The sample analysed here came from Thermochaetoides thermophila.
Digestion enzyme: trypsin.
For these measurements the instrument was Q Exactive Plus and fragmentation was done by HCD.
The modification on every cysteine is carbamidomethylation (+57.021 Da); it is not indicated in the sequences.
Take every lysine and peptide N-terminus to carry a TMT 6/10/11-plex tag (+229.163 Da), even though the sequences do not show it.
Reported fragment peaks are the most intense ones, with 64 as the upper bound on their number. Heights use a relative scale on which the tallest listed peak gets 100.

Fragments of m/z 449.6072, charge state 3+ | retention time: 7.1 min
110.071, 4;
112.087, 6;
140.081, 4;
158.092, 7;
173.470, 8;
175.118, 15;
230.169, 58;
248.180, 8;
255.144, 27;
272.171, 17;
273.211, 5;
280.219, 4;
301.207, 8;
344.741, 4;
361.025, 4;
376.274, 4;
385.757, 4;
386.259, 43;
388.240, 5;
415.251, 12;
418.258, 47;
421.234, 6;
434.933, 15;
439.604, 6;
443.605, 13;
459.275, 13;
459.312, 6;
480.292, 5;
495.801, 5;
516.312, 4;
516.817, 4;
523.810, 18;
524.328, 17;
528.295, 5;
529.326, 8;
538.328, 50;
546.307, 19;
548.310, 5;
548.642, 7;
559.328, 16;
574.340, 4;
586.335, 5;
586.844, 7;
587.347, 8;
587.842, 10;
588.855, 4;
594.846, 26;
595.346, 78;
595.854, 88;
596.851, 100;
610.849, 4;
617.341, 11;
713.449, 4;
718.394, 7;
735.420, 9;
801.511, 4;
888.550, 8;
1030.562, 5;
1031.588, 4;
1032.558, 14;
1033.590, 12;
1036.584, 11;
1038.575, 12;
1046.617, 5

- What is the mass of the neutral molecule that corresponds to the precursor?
  Result 1345.800 Da; calc: (m/z − 1.00728) × 3.

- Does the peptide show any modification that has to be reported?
  None.

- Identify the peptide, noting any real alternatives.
  1. ASASATKPR, near certain, 99%

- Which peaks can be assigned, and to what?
  - y1, 175.12
- y2, 272.17
- y5, 801.51
- y6, 888.55
- y7 2+, 480.29
- y8, 1046.62
- y8 2+, 523.81
- b1, 301.21
- b2, 388.24
- b3, 459.28
- b4, 546.31
- b5, 617.34
- b6, 718.39
- b7 2+, 538.33
- y1-NH3, 158.09
- y2-NH3, 255.14
- y4-NH3, 713.45
- b4-H2O, 528.30
- b7-H2O 2+, 529.33
- a1, 273.21
- prec-H2O 3+, 443.61
- R-NH3 immonium, 112.09
- intact tag, 230.17

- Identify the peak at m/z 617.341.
  Peak m/z 617.341 -> b5: the first 5 residues (ASASA), charge 1+.

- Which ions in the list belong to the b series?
  b1, b2, b3, b4, b5, b6 and b7.